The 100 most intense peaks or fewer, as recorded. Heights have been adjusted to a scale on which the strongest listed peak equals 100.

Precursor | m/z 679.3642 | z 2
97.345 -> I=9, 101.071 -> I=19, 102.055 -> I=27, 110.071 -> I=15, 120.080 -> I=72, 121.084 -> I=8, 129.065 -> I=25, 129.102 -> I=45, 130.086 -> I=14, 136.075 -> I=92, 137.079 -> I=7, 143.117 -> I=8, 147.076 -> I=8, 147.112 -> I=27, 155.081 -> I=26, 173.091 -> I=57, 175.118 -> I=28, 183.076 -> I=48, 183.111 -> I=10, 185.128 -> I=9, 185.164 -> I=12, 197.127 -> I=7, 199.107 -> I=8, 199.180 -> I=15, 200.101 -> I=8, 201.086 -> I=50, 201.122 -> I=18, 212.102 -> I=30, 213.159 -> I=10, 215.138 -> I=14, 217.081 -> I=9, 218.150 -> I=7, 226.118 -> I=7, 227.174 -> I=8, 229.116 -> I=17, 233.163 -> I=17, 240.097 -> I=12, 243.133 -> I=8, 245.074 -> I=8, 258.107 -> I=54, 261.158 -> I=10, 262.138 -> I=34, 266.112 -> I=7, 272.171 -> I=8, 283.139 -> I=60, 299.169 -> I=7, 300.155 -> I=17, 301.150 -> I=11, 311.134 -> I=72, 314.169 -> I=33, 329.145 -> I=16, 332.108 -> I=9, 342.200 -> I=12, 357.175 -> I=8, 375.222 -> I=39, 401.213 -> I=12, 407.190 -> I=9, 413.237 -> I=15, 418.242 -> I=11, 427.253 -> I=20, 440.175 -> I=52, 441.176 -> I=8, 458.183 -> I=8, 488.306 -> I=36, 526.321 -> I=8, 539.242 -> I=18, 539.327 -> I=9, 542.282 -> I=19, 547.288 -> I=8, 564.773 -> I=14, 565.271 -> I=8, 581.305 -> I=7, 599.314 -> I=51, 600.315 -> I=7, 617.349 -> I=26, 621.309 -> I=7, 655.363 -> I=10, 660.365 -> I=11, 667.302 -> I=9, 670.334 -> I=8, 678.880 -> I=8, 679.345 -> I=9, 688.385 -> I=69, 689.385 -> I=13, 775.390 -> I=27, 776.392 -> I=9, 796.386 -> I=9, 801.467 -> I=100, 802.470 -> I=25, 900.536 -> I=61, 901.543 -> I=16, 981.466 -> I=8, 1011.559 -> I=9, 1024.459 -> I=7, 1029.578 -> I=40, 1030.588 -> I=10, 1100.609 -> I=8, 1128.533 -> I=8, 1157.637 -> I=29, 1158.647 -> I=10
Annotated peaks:
  147.112 y1
  262.138 y2
  375.222 y3
  488.306 y4
  617.349 y5
  688.385 y6
  801.467 y7
  900.536 y8
  1029.578 y9
  1100.609 y10
  1157.637 y11
  201.086 b2
  258.107 b3
  329.145 b4
  458.183 b5
  670.334 b7
  129.102 y1-18
  130.086 y1-17
  1011.559 y9-18
  183.076 b2-18
  240.097 b3-18
  311.134 b4-18
  440.175 b5-18
  539.242 b6-18
  102.055 a1
  173.091 a2
  301.150 a4
  101.071 int AG-28
  129.065 int AG
  185.128 int LA
  185.164 int VL-28
  199.180 int IL-28
  200.101 int AGA
  201.122 int EV-28
  213.159 int VL
  215.138 int EI-28
  227.174 int IL
  229.116 int EV
  243.133 int EI
  300.155 int AEV
  314.169 int LAE
  342.200 int EVL
  357.175 int GAEV
  413.237 int AEVL
  427.253 int LAEI
  441.176 b5-18 13C
  689.385 y6 13C
  802.470 y7 13C
  901.543 y8 13C
  1030.588 y9 13C
  1158.647 y11 13C
Proposed peptide: EAGAEVLAEILDK
Match probability: 0.99
Close rivals: none
Molecular formula: C59H100N14O22
Matched intensity: 64%
Backbone bonds with an ion: 11 of 12
Measured neutral mass: 1356.714 Da

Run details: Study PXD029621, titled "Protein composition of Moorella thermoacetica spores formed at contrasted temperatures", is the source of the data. The specimen is from Moorella thermoacetica ATCC 39073. Recorded for this sample: strain: ATCC 39073; material: spores; treatment: sporulation at 55 °C; medium: meat liver agar; extract: total spore protein extract. Protease for the digest: trypsin. Acquisition: HCD on Exactive Plus.